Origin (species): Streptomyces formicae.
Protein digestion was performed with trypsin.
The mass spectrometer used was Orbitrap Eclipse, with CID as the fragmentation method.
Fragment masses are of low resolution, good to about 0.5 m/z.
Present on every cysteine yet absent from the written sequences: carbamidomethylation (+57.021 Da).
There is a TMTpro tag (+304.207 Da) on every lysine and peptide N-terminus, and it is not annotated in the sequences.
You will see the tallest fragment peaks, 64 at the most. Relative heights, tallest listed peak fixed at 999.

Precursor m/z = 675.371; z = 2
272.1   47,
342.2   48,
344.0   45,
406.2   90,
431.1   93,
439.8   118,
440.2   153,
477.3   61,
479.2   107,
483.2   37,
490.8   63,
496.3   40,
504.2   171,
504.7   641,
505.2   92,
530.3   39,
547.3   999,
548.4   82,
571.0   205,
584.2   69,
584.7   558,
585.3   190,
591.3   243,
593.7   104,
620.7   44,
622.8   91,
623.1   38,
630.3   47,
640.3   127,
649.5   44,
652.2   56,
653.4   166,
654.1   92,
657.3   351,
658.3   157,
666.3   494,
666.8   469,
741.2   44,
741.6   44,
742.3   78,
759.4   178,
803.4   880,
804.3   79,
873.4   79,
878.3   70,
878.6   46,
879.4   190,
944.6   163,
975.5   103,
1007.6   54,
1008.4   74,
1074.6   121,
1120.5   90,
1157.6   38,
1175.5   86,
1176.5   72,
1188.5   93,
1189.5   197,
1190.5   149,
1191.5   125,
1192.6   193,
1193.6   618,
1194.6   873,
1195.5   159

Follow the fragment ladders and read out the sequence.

Precursor record: m/z 675.371 | charge 2+ | neutral mass 1348.727 Da.

The y-ion series, read from the C-terminus, with a start of 19.018 (water plus a proton):
y(n) 547.3: +528.3 = a gap, not read here
y(n) 759.4: +212.1 = a gap (could be D + P, or L/I + V, in either order)
y(n) 873.4: +114.0 = N
y(n) 944.6: +71.2 = A
Gap from the last y ion to MH+: 405.1 = T with the terminal +304.21

Stepping through the b ions from the N-terminus, beginning from a proton (1.007):
b1 406.2: +405.2 = T with the terminal +304.21
b2 477.3: +71.1 = A
b3 591.3: +114.0 = N
b5 803.4: +212.1 = a gap (could be D + P, or L/I + V, in either order)
b7 975.5: +172.1 = a gap (could be A + T, or D + G, in either order)
b8 1074.6: +99.1 = V
b9 1175.5: +100.9 = T
From the last b ion to the whole peptide (MH+, less water): 156.2 = R

The steps fix TAN[gap 212.1][gap 172.1]VTR, where a mass stands for residues that they leave open.

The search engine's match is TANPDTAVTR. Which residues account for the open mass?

212.1 Da is PD, whose residues add up to 212.080.
172.1 Da is TA, whose residues add up to 172.085.
Whole peptide: calculated 1348.727 Da, measured 1348.727.

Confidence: 0.99
Interpreted peaks: 406.2 is b1+, 477.3 is b2+, 530.3 is y5-NH3+, 547.3 is y5+, 548.4 is y5+ iso1, 591.3 is b3+, 666.3 is prec-H2O++, 742.3 is y7-NH3+, 759.4 is y7+, 803.4 is b5+, 804.3 is b5+ iso1, 873.4 is y8+, 944.6 is y9+, 975.5 is b7+, 1074.6 is b8+, 1157.6 is b9-H2O+, 1175.5 is b9+, 1176.5 is b9+ iso1